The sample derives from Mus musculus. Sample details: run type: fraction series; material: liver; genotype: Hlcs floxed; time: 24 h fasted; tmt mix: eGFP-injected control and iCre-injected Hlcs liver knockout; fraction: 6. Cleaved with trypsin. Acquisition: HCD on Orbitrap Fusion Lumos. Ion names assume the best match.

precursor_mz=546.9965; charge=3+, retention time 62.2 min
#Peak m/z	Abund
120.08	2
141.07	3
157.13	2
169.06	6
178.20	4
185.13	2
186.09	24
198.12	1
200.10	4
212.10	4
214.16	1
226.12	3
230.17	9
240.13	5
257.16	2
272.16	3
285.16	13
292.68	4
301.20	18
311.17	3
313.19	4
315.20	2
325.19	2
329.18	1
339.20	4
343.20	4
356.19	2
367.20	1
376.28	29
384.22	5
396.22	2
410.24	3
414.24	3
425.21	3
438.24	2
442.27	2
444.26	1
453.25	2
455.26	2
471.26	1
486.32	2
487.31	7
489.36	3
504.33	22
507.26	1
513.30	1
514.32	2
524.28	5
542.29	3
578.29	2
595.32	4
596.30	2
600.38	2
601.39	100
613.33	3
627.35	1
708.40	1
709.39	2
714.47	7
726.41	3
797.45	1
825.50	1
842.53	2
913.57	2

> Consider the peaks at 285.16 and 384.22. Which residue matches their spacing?
The gap comes to 99.06. The residue that fits is valine (V), residue mass 99.07.

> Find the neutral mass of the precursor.
The calculation (m/z − 1.00728) × 3 returns 1637.968 Da.

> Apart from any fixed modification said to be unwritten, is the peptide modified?
Yes. Modification(s): a TMT 6/10/11-plex tag on K14.

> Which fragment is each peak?
m/z 376.28: y1 +K[TMT6plex]
m/z 504.33: y2 +Q
m/z 601.39: y3 +P
m/z 301.20: y3++
m/z 714.47: y4 +I
m/z 842.53: y5 +Q
m/z 913.57: y6 +A
m/z 186.09: b2 +AN
m/z 285.16: b3 +V
m/z 384.22: b4 +V
m/z 455.26: b5 +A
m/z 542.29: b6 +S
m/z 613.33: b7 +A
m/z 726.41: b8 +L
m/z 797.45: b9 +A
m/z 486.32: y2-H2O
m/z 487.31: y2-NH3
m/z 292.68: y3-NH3++
m/z 825.50: y5-NH3
m/z 169.06: b2-NH3
m/z 367.20: b4-NH3
m/z 438.24: b5-NH3
m/z 524.28: b6-H2O
m/z 595.32: b7-H2O
m/z 596.30: b7-NH3
m/z 708.40: b8-H2O
m/z 709.39: b8-NH3
m/z 257.16: a3
m/z 157.13: int. AL-CO
m/z 185.13: int. AL
m/z 198.12: int. PQ-CO
m/z 200.10: int. AQ
m/z 226.12: int. PQ
m/z 272.16: int. SAL
m/z 313.19: int. NVV
m/z 329.18: int. VASA
m/z 339.20: int. QIP
m/z 343.20: int. ASAL
m/z 410.24: int. AQIP
m/z 230.17: intact tag

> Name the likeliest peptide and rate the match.
- ANVVASALAQIPQK[TMT6plex]	confident

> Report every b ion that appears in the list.
b2, b3, b4, b5, b6, b7, b8 and b9.